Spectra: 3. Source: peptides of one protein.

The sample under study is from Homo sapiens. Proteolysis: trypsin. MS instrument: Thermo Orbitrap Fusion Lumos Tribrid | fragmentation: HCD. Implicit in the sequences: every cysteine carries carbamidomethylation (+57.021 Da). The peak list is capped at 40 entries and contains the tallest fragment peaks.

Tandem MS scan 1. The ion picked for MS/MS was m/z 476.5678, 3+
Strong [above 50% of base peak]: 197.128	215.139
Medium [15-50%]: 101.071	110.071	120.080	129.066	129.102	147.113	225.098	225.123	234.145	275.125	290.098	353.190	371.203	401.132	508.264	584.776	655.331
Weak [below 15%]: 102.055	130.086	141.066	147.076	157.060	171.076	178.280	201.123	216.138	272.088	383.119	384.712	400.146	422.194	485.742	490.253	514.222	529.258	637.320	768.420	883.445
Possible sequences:
* ELQSSDLFHHSK, high
Fragment assignments:
101.071	Q immonium
102.055	a1
110.071	H immonium
120.080	F immonium
129.102	y1-18
130.086	y1-17
147.113	y1
215.139	a2
216.138	y2-18
225.098	internal-HS
225.123	b2-18
234.145	y2
272.088	internal-SSD-18
275.125	internal-HH
290.098	internal-SSD
353.190	y3-18
371.203	y3
384.712	y6^2
422.194	internal-FHH
485.742	y8^2
490.253	y4-18
508.264	y4
529.258	b9^2
584.776	y10-17^2
637.320	y5-18
655.331	y5
768.420	y6
883.445	y7

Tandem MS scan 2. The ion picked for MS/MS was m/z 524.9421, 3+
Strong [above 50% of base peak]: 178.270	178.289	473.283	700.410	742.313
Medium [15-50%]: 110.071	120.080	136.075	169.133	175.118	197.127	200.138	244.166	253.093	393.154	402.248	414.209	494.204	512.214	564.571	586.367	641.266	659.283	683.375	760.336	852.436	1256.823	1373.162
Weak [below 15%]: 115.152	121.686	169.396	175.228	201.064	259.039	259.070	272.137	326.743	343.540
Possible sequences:
* HDASTFTINIALNR, high
Fragment assignments:
110.071	H immonium
120.080	F immonium
175.118	y1
253.093	b2
272.137	y2-17
393.154	b4-18
402.248	y3
473.283	y4
494.204	b5-18
512.214	b5
586.367	y5
641.266	b6-18
659.283	b6
683.375	y6-17
700.410	y6
742.313	b7-18
760.336	b7

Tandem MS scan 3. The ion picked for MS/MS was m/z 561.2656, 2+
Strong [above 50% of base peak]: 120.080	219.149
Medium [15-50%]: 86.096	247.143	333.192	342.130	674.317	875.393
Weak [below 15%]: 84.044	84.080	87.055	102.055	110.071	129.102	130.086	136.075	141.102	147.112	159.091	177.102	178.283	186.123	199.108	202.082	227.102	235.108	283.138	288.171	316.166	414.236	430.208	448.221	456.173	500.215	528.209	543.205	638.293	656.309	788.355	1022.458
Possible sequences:
* VFSNPEDWK, high
Fragment assignments:
84.044	E-18 immonium
84.080	K-17 immonium
87.055	N immonium
102.055	E immonium
120.080	F immonium
129.102	y1-18
130.086	y1-17
147.112	y1
159.091	W immonium
199.108	internal-PE-28
202.082	internal-SN
219.149	a2
227.102	internal-PE
235.108	internal-FS
247.143	b2
316.166	b3-18
333.192	y2
342.130	internal-PED
430.208	b4-18
448.221	b4
456.173	internal-NPED
528.209	internal-PEDW
656.309	b6-18
674.317	b6
788.355	y6
875.393	y7
1022.458	y8

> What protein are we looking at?
Procollagen-lysine,2-oxoglutarate 5-dioxygenase 1 (PLOD1, Q02809).

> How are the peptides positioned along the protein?
ELQSSDLFHHSK (465-476), VFSNPEDWK (523-531), HDASTFTINIALNR (657-670).

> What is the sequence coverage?
35 of 727 amino acid residues (5%).